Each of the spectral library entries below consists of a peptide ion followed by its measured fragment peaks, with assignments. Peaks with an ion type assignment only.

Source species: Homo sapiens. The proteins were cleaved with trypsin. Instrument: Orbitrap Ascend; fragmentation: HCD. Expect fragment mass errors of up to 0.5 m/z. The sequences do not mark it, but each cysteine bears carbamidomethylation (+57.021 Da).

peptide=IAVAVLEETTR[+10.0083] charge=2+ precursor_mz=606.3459
  157.1 | 41 "a2"
  185.1 | 62 "y1 or b2"
  284.2 | 34 "b3"
  355.2 | 27 "b4"
  369.3 | 8 "y3-H2O"
  387.3 | 100 "y3"
  454.2 | 8 "b5"
  514.3 | 10 "y9 2+"
  516.3 | 13 "y4"
  597.4 | 39 "precursor-H2O 2+"
  627.3 | 10 "y5-H2O"
  645.3 | 29 "y5"
  696.5 | 9 "b7"
  758.4 | 88 "y6"
  857.5 | 54 "y7"
  928.5 | 82 "y8"
  1027.6 | 69 "y9"
  1098.6 | 18 "y10"
Confidence: confident

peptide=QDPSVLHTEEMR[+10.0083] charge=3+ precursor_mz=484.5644
  185.2 | 50 "y1"
  226.1 | 33 "b2-H2O"
  313.2 | 24 "a3"
  316.2 | 38 "y2"
  341.1 | 16 "b3"
  403.6 | 34 "y10 3+"
  406.7 | 40 "y6 2+"
  445.3 | 17 "y3"
  463.3 | 24 "y7 2+"
  556.3 | 31 "y9 2+"
  574.3 | 21 "y4"
  604.7 | 59 "y10 2+"
  640.4 | 63 "b6"
  675.3 | 75 "y5"
  812.4 | 100 "y6"
  813.4 | 16 "y6 iso1"
  925.4 | 26 "y7"
Confidence: confident